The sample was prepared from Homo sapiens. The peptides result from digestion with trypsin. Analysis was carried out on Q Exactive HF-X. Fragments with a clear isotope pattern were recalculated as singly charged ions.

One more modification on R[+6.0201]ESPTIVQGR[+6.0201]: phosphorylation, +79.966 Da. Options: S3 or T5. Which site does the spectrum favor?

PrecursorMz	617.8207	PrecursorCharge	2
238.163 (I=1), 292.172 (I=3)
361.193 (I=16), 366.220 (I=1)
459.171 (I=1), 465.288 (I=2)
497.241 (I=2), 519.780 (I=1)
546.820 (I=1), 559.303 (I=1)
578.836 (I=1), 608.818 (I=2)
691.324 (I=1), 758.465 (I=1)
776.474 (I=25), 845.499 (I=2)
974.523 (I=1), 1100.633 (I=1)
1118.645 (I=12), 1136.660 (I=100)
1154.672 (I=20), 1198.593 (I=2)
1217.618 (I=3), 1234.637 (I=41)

Modification site S3, peptide R[+6.0201]ES[+79.9663]PTIVQGR[+6.0201]. The observation of b3+ at 459.171 and y7+ at 776.474 is consistent with S3 and inconsistent with T5.

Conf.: 99%
Peak labels: y2+ at 238.16 | b2+ at 292.17 | b3-H3PO4+ at 361.19 | y3+ at 366.22 | b3+ at 459.17 | y4+ at 465.29 | precursor-H2O++ at 608.82 | y7-H2O+ at 758.47 | y7+ at 776.47 | y8-H3PO4+ at 845.50 | precursor+ at 1234.64